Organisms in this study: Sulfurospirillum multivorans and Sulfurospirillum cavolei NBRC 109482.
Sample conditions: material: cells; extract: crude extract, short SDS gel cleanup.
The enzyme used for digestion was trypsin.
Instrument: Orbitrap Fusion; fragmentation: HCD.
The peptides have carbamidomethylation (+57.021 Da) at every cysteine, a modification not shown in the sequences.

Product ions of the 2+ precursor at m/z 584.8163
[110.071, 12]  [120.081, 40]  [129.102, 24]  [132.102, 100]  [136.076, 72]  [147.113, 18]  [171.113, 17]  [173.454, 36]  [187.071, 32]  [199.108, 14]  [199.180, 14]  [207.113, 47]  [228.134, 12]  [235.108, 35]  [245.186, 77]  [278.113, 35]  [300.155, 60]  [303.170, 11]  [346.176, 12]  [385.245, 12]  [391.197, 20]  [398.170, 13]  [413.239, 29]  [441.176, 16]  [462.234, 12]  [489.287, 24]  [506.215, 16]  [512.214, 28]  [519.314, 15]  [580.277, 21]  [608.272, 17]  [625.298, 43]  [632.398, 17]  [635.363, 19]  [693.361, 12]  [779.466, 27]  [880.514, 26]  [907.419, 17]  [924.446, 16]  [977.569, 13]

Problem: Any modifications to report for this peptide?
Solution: No modification to report.

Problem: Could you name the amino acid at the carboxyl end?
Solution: Residue: leucine or isoleucine (L/I).

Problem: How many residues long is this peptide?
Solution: It contains 10 residues.

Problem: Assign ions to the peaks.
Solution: {"y1+": 132.102, "imm. Y": 136.076, "internal LG": 171.113, "internal GE": 187.071, "a2+": 207.113, "internal NI": 228.134, "b2+": 235.108, "y2+": 245.186, "internal YN": 278.113, "internal LGE": 300.155, "internal YNI": 391.197, "b3+": 398.170, "y4-H2O+": 413.239, "internal YYN": 441.176, "b4+": 512.214, "b5-NH3+": 608.272, "b5+": 625.298, "b8-NH3+": 907.419, "b8+": 924.446}

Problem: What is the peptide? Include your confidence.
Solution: AYYNILGELI
ID confidence: 99%

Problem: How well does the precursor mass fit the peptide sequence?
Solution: The calculated m/z comes out at 584.8161, for an error of +0.4 ppm.